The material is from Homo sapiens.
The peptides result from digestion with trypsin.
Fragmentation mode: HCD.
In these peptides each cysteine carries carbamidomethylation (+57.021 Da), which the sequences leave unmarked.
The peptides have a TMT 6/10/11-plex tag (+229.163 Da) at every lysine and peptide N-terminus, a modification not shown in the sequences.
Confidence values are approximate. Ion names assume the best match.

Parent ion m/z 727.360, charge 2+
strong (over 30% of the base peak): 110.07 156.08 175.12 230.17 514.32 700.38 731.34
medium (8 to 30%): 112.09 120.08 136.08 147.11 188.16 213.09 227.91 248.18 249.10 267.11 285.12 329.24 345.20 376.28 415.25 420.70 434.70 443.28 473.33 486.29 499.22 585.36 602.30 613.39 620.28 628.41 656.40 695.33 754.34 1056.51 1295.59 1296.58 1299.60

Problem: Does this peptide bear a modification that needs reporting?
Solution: Nope.

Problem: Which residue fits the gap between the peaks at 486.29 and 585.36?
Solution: Peak-to-peak difference 99.07; matches valine (V), residue mass 99.07.

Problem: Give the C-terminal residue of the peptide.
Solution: The residue is histidine (H).

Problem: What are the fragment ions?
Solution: 110.07 = imm. H, 156.08 = y1, 230.17 = cleaved tag, 267.11 = y2-H2O, 285.12 = y2, 415.25 = b3, 486.29 = b4, 585.36 = b5, 700.38 = b6, 754.34 = y7, 1056.51 = b10

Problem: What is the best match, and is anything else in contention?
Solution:
* GGAAVDPDSGLEH (prob. 0.99)

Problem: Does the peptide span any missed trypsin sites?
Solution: There are none.

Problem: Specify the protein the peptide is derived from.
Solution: Poly [ADP-ribose] polymerase 1 (PARP1, P09874), residues 529 to 541.

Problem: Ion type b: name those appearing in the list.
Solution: b3, b4, b5, b6 and b10.

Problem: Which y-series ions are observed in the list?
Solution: y1, y2 and y7.